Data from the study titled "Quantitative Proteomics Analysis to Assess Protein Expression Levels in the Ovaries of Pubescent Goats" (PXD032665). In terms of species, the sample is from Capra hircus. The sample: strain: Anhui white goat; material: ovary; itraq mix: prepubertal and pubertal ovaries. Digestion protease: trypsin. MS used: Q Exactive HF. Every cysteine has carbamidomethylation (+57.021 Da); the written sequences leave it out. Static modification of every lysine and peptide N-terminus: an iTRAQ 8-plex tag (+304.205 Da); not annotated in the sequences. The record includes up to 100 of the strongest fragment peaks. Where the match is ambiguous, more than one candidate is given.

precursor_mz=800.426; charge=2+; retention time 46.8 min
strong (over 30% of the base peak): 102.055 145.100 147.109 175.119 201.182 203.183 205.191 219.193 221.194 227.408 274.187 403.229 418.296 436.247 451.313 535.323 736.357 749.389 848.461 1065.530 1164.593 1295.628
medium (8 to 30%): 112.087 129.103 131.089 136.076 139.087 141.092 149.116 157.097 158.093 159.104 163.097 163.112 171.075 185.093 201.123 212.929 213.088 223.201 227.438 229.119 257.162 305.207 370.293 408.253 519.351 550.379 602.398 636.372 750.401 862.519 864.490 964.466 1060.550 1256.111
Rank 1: MVTVEFADEVR (fairly confident, 90%)
Modifications: only the fixed ones | Chemical formula: C63[13C]7H114N17[15N]O22S | Backbone bonds with an ion: 7 of 10 | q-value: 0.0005
Identified fragments: imm. E = 102.055; imm. R-NH3 = 112.087; y(1)-NH3 = 158.093; y(1) = 175.119; y(2)-NH3 = 257.162; y(2) = 274.187; y(3) = 403.229; a(1) = 408.253; b(1) = 436.247; b(2) = 535.323; b(3) = 636.372; y(6) = 736.357; b(5) = 864.490; y(8) = 964.466; y(9) = 1065.530; y(10) = 1164.593